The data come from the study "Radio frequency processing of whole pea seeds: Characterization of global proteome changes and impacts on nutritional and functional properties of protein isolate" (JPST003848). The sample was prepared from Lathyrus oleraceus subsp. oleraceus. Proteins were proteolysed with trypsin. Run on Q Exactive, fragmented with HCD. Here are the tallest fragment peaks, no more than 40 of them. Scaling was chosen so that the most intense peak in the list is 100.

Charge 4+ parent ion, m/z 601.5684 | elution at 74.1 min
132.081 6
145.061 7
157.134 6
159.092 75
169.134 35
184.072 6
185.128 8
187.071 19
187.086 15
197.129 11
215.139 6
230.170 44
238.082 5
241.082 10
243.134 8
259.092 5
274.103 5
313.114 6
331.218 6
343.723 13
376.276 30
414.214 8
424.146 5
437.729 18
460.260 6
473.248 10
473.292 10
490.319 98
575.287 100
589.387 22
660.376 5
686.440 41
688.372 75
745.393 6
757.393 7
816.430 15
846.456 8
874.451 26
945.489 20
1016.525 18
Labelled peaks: y1 = 376.276, y2 = 490.319, y3 = 589.387, y4 = 686.440, y4^2 = 343.723, b1 = 331.218, b2 = 460.260, b3 = 575.287, b4 = 688.372, b5 = 874.451, b6 = 945.489, b7 = 1016.525, y2-NH3 = 473.292, a4 = 660.376, a5 = 846.456, internal GS = 145.061, internal AL-CO = 157.134, internal PV-CO = 169.134, internal AL = 185.128, internal EG = 187.071, internal PV = 197.129, internal LE-CO = 215.139, internal EE-H2O = 241.082, internal LE = 243.134, internal EE = 259.092, internal EGS = 274.103, W immonium = 159.092, whole tag = 230.170
Sequence: (+229.16)-TEDLWAALEEGSGEPVNK(+229.16)
Posterior probability: 0.99
PTMs: a TMT 6/10/11-plex tag on the N-terminus and a TMT 6/10/11-plex tag on K18 | Theoretical neutral mass: 2402.2371 Da | Explained intensity: 87% | Order taken from the database: L8-E14